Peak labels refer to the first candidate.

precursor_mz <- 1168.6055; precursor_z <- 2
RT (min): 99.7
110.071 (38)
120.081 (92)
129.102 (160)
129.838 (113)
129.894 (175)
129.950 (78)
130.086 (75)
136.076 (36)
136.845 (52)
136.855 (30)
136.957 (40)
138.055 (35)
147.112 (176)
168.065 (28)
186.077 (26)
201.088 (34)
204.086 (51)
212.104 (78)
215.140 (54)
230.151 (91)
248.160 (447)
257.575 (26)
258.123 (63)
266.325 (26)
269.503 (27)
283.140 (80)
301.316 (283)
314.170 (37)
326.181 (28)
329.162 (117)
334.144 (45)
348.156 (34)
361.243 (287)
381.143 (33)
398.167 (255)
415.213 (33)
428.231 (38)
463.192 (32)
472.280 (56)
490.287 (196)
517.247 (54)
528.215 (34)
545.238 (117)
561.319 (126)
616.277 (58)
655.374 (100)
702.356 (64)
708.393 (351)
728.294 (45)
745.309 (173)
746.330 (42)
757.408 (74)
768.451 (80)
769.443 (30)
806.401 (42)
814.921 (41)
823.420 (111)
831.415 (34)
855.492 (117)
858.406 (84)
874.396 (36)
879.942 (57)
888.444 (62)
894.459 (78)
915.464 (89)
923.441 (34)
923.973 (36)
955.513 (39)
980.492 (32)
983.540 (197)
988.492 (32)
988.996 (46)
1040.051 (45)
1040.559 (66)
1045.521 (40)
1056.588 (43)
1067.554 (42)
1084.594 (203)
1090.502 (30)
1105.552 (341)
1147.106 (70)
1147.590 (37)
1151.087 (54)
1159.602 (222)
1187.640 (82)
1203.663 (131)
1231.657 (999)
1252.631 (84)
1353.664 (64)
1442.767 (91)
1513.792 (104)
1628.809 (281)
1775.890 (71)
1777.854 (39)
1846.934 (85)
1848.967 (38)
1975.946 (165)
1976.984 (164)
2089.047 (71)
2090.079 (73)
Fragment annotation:
ion	m/z
y1	147.112
y2	248.160
y3	361.243
y4	490.287
y5	561.319
y6	708.393
y7	823.420
y8	894.459
y10	1105.552
y11	1252.631
y12	1353.664
y19++	1040.051
b2	258.123
b3	329.162
b4	428.231
b6	655.374
b7	768.451
b8	855.492
b9	983.540
b10	1084.594
b11	1231.657
b13	1442.767
b14	1513.792
b14++	757.408
b15	1628.809
b15++	814.921
b16	1775.890
b16++	888.444
b17	1846.934
b17++	923.973
b18	1975.946
b18++	988.492
b19	2089.047
y1-H2O	129.102
y1-NH3	130.086
y2-H2O	230.151
y4-H2O	472.280
y7-NH3	806.401
b10-NH3	1067.554
b16-NH3++	879.942
b17-NH3++	915.464
a11	1203.663
parent-H2O++	1159.602
AE internal	201.088
PN internal	212.104
IT internal	215.140
PNA internal	283.140
AEI internal	314.170
FAE internal	348.156
PNAD internal	398.167
PNADF internal	545.238
PNADFA internal	616.277
F immonium	120.081
b18++ isotope	988.996
y19++ isotope	1040.559
Sequence: AWAVARLSQTFPNADFAEITK
Certainty: almost certain, 99%
Mods: none | Calculated mass: 2335.1961 Da | Precursor error: +0.2 ppm | Share of listed intensity explained: 74% | Bonds covered: 17 of 20 | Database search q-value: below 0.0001 | Source protein: Albumin (Alb, P07724) | Residues whose order the peaks leave open: A1-W2, A5-R6, P12-N13

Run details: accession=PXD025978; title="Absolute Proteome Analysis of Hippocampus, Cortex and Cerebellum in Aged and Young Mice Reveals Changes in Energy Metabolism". Species of origin: Mus musculus. Sample details: strain: C57BL/10J; extract: SDS lysate, MED FASP LysC and trypsin digest. The proteins were cleaved with trypsin. These are HCD spectra acquired on Q Exactive HF.